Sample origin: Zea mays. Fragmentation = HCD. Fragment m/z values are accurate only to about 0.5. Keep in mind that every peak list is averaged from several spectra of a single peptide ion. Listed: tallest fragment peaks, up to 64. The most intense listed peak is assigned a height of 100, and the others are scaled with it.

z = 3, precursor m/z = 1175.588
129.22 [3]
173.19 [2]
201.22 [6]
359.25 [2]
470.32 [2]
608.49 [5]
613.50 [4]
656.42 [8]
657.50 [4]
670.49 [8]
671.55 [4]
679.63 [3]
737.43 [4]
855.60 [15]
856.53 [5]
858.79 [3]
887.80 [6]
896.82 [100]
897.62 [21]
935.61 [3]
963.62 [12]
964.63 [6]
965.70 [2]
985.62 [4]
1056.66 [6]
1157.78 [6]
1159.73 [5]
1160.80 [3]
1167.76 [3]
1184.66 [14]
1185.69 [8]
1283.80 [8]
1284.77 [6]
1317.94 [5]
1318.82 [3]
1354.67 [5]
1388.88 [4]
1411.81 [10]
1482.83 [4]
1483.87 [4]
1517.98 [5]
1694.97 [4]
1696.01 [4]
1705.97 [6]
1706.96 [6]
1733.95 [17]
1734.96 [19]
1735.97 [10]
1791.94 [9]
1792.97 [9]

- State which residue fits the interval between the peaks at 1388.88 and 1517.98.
  The gap amounts to 129.10; the matching residue is glutamate (E) at residue mass 129.04.

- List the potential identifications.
  * AEAEVRPPLPVSAAESEPPDAGAVEAEGQGPVELR (prob. 0.99)

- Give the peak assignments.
  a2 173.19, b2 201.22, y5 613.50, b6 656.42, b6 iso1 657.50, y6 670.49, y6 iso1 671.55, y8 855.60, y8 iso1 856.53, y18^2+ 896.82, a9 935.61, b9 963.62, b11 1159.73, b11 iso1 1160.80, y11 1184.66, y11 iso1 1185.69, y12 1283.80, y12 iso1 1284.77, b13 1317.94, b13 iso1 1318.82, y13 1354.67, b14 1388.88, y14 1411.81, y15 1482.83, y15 iso1 1483.87, b15 1517.98, y17 1694.97, y17 iso1 1696.01, b17 1733.95, b17 iso1 1734.96, y18 1791.94, y18 iso1 1792.97

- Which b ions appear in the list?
  b2, b6, b9, b11, b13, b14, b15 and b17.

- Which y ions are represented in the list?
  y5, y6, y8, y11, y12, y13, y14, y15, y17 and y18.

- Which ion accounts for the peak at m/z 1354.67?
  Ion y13 is the peak at m/z 1354.67: the last 13 residues (AVEAEGQGPVELR), charge 1+.